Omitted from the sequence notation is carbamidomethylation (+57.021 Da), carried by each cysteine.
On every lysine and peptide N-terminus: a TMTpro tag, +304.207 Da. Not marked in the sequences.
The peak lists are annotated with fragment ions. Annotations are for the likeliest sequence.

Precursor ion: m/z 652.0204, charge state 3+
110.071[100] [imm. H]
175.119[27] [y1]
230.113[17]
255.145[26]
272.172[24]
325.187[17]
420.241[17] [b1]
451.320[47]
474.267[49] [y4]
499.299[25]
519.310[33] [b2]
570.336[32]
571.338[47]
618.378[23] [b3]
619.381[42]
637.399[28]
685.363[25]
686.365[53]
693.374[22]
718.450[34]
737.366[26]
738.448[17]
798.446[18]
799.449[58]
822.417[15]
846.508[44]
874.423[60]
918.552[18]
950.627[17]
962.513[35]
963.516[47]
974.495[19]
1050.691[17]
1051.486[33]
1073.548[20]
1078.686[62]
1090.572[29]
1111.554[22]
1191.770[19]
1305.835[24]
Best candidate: DVVVQHVHFDGLER, 90%
Elemental formula: C81[13C]7H137N23[15N]2O25
Calculated mass: 1953.0393 Da
Share of listed intensity explained: 19%
Cleavages seen: 5 of 13
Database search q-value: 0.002
Species: Rattus norvegicus
Neutral mass: 1953.039 Da
Order taken from the database: V4-D10, G11-E13

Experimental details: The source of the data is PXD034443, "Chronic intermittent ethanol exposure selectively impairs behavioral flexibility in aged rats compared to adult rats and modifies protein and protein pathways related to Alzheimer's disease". Species of origin: Rattus norvegicus. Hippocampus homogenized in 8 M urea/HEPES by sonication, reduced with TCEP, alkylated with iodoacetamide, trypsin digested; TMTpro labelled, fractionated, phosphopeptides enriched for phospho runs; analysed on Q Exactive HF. Sample details: material: hippocampus; time: aged (70 weeks old at start); tmt mix: ethanol gavage and water gavage rats; fraction: 19. The proteins had been digested by trypsin. The instrument in this experiment was Q Exactive HF.